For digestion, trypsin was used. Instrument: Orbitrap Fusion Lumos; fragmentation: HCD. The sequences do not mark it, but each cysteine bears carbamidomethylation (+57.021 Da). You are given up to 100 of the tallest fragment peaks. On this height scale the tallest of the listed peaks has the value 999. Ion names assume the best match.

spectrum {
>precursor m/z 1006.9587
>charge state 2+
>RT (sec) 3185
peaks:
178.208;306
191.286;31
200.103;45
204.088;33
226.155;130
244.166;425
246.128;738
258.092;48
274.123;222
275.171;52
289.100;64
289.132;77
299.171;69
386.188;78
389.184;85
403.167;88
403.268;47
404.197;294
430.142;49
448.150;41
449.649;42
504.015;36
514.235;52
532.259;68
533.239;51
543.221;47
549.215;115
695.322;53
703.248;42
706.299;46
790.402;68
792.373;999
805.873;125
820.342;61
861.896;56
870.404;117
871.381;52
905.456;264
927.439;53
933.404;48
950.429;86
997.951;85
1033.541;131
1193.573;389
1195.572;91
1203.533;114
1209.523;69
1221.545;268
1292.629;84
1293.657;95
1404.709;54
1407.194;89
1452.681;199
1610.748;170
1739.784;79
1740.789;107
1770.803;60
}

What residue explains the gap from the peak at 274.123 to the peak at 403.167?
Observed difference: 129.044. Matching residue: glutamate (E). Residue mass: 129.043.

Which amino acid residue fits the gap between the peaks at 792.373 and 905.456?
They sit 113.083 apart, and that matches leucine or isoleucine (L/I) (residue mass 113.084).

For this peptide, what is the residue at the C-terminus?
That is lysine (K).

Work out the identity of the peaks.
y2 = 244.166; y3 = 404.197; y4 = 532.259; y5 = 695.322; y6 = 792.373; y7 = 905.456; y8 = 1033.541; y9 = 1193.573; y10 = 1292.629; y11 = 1452.681; y13 = 1610.748; y13++ = 805.873; y14 = 1739.784; y14++ = 870.404; b2 = 274.123; b3 = 403.167; b7 = 820.342; b10 = 1221.545; y2-H2O = 226.155; y3-H2O = 386.188; y14-NH3++ = 861.896; b5-H2O = 543.221; b6-H2O = 703.248; b10-H2O = 1203.533; a2 = 246.128; prec-H2O++ = 997.951; int(CP) = 258.092; int(CK) = 289.132; int(PYQ) = 389.184; int(EGTC) = 448.150; int(PYQC) = 549.215; y14 isotope = 1740.789

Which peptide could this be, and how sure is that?
CIEGTCVCKLPYQCPK - almost certain

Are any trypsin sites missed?
1, namely after K9.